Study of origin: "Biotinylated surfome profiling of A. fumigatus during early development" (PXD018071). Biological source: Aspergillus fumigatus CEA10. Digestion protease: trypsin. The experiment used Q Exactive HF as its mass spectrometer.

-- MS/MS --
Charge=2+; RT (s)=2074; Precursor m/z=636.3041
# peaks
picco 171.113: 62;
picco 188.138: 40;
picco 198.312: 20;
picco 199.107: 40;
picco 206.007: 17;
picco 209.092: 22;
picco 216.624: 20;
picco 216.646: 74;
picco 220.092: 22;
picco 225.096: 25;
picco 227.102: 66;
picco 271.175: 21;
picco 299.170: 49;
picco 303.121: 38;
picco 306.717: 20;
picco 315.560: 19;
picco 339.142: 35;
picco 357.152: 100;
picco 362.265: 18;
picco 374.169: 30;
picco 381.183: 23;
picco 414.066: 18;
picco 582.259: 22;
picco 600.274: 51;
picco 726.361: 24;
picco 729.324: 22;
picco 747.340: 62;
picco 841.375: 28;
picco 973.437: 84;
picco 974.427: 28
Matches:
  LGQPEFGSVHSN (secure)
Modifications: none
Matched intensity: 65%
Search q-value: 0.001
From protein: Acetyl-CoA carboxylase (CUT6, A0A9P8NP38)
Residues: 1132-1143
Precursor neutral mass: 1270.594 Da
Cleavage: one end was not made by the enzyme
Marked peaks: 220.092 = y2, 357.152 = y3, 600.274 = y6, 747.340 = y7, 973.437 = y9, 171.113 = b2, 299.170 = b3, 339.142 = y3-H2O, 582.259 = y6-H2O, 729.324 = y7-H2O, 271.175 = a3, 199.107 = PE-CO internal, 209.092 = PE-H2O internal, 225.096 = HS internal, 227.102 = PE internal, 374.169 = PEF internal